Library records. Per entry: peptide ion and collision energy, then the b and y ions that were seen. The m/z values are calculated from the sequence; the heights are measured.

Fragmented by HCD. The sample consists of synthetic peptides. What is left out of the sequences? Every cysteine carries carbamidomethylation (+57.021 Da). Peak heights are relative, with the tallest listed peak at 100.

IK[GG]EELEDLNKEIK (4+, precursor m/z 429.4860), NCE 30
'147.113' '98' "y1+"
'178.618' '8' "b2++"
'243.140' '37' "b3++"
'260.197' '100' "y2+"
'307.661' '3' "b4++"
'316.192' '13' "y5++"
'330.182' '8' "y8+++"
'356.229' '18' "b2+"
'367.877' '5' "y9+++"
'372.734' '46' "y6++"
'389.239' '18' "y3+"
'430.248' '78' "y7++"
'485.272' '42' "b3+"
'494.769' '86' "y8++"
'517.334' '31' "y4+"
'534.618' '15' "y12+++"
'551.311' '80' "y9++"
'614.314' '41' "b4+"
'615.832' '25' "y10++"
'631.377' '90' "y5+"
'680.354' '38' "y11++"
'727.398' '10' "b5+"
'744.461' '35' "y6+"
'859.488' '47' "y7+"
'988.531' '30' "y8+"
'1101.615' '9' "y9+"

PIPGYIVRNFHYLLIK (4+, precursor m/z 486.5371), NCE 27
'147.113' '3' "y1+"
'211.144' '9' "b2+"
'260.197' '1' "y2+"
'578.335' '100' "y14+++"
'616.029' '1' "y15+++"
'649.428' '2' "y5+"
'651.888' '2' "y10++"
'708.430' '2' "y11++"
'789.961' '3' "y12++"
'818.472' '8' "y13++"

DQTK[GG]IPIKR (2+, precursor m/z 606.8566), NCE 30
'175.119' '15' "y1+"
'244.093' '25' "b2+"
'303.214' '6' "y2+"
'345.140' '6' "b3+"
'416.298' '3' "y3+"
'434.790' '5' "y6++"
'485.314' '36' "y7++"
'513.351' '100' "y4+"
'549.343' '8' "y8++"
'587.278' '6' "b4+"
'626.435' '39' "y5+"
'700.362' '10' "b5+"
'868.573' '22' "y6+"
'969.620' '32' "y7+"

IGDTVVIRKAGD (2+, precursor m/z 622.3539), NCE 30
'134.045' '4' "y1+"
'171.113' '13' "b2+"
'191.066' '4' "y2+"
'262.103' '4' "y3+"
'286.140' '26' "b3+"
'379.730' '6' "y7++"
'387.187' '21' "b4+"
'390.198' '8' "y4+"
'429.264' '5' "y8++"
'479.788' '48' "y9++"
'486.256' '17' "b5+"
'491.806' '3' "b9++"
'527.324' '30' "b10++"
'537.301' '33' "y10++"
'546.299' '26' "y5+"
'555.835' '12' "b11++"
'565.812' '72' "y11++"
'585.324' '12' "b6+"
'659.383' '44' "y6+"
'758.452' '100' "y7+"
'854.509' '5' "b8+"
'857.520' '34' "y8+"
'958.568' '17' "y9+"
'982.604' '7' "b9+"
'1073.595' '10' "y10+"
'1130.616' '26' "y11+"

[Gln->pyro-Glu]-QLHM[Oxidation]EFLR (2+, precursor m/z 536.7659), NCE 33
'175.119' '45' "y1+"
'225.123' '9' "b2+"
'288.203' '15' "y2+"
'362.182' '100' "b3+"
'424.708' '73' "y6++"
'435.271' '34' "y3+"
'509.218' '14' "b4+"
'564.314' '62' "y4+"
'638.260' '14' "b5+"
'711.349' '50' "y5+"
'785.329' '8' "b6+"
'848.408' '4' "y6+"
'898.413' '3' "b7+"

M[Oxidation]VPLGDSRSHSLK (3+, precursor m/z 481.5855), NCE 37
'147.113' '82' "y1+"
'247.111' '34' "b2+"
'260.197' '23' "y2+"
'347.229' '21' "y3+"
'407.730' '51' "y7++"
'457.248' '9' "b4+"
'465.244' '6' "y8++"
'484.288' '5' "y4+"
'493.754' '24' "y9++"
'550.296' '37' "y10++"
'571.320' '9' "y5+"
'598.823' '100' "y11++"
'814.453' '68' "y7+"
'929.480' '6' "y8+"
'986.501' '91' "y9+"
'1099.585' '50' "y10+"

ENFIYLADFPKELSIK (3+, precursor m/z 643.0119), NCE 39
'147.113' '51' "y1+"
'244.093' '100' "b2+"
'260.197' '16' "y2+"
'347.229' '24' "y3+"
'391.161' '29' "b3+"
'407.755' '31' "y7++"
'460.313' '27' "y4+"
'481.289' '22' "y8++"
'538.803' '12' "y9++"
'574.322' '31' "y10++"
'589.356' '27' "y5+"
'630.864' '24' "y11++"
'712.395' '14' "y12++"
'717.451' '18' "y6+"
'814.503' '100' "y7+"
'961.572' '35' "y8+"
'1076.599' '24' "y9+"
'1147.636' '49' "y10+"
'1260.720' '12' "y11+"
'1423.783' '4' "y12+"

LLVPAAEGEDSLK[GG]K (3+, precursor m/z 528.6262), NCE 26
'147.113' '2' "y1+"
'227.175' '41' "b2+"
'326.244' '7' "b3+"
'389.251' '3' "y2+"
'445.733' '1' "y7++"
'494.334' '1' "b5+"
'502.335' '2' "y3+"
'545.772' '2' "y9++"
'565.371' '2' "b6+"
'581.291' '2' "y10++"
'589.367' '4' "y4+"
'629.817' '100' "y11++"
'679.352' '43' "y12++"
'704.394' '6' "y5+"
'735.894' '2' "y13++"
'833.436' '2' "y6+"
'890.458' '8' "y7+"
'1019.500' '4' "y8+"
'1090.537' '5' "y9+"
'1161.575' '3' "y10+"